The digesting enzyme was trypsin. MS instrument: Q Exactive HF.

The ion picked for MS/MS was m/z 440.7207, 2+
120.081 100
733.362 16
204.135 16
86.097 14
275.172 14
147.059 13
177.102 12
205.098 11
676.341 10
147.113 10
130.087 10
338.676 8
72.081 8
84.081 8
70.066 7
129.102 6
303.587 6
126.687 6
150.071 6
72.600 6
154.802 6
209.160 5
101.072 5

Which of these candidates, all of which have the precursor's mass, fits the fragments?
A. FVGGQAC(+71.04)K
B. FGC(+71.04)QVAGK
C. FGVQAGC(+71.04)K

The answer is B. Matches (b and y ions) = 2 for A, 7 for B and 5 for C.

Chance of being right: 0.99
Fragment annotation: 72.08 (V immonium); 84.08 (K-NH3 immonium); 101.07 (Q immonium); 120.08 (F immonium); 129.10 (y1-H2O); 130.09 (y1-NH3); 147.11 (y1); 177.10 (a2); 204.14 (y2); 205.10 (b2); 275.17 (y3); 338.68 (y6²⁺); 676.34 (y6); 733.36 (y7)